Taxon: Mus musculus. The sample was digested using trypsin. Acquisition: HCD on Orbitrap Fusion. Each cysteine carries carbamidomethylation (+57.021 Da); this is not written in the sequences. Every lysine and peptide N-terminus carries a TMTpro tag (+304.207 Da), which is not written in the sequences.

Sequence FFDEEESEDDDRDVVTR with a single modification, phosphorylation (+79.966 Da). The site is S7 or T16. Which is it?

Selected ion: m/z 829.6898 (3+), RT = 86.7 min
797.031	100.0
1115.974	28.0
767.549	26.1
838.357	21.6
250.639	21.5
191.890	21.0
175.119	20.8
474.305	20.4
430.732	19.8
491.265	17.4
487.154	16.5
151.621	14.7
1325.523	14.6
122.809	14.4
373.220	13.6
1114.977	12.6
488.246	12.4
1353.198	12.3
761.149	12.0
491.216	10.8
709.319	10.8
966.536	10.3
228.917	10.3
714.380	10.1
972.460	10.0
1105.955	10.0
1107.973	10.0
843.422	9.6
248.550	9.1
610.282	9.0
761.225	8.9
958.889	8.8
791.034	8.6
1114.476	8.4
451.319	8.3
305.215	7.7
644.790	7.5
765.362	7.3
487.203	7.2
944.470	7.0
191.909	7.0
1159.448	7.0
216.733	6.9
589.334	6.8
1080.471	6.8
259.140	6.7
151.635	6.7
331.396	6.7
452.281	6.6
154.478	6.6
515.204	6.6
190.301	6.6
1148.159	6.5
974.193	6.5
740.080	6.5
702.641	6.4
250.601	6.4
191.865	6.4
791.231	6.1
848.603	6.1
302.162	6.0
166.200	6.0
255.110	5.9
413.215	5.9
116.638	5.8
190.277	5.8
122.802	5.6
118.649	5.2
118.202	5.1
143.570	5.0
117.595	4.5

Result: site S7, FFDEEES(+79.97)EDDDRDVVTR. The observation of y6^2 at 373.220, y7^2 at 430.732 and y4 at 474.305 is consistent with S7 and inconsistent with T16.

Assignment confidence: 0.99
Interpreted peaks:
797.031 parent-H3PO4^3
838.357 y14-H3PO4^2
175.119 y1
474.305 y4
430.732 y7^2
373.220 y6^2
488.246 y8^2
709.319 y12-H3PO4^2
714.380 b3
972.460 b5
843.422 b4
610.282 y10^2
305.215 cleaved tag
644.790 y11-H3PO4^2
944.470 a5
589.334 y5
259.140 y2-NH3
452.281 b1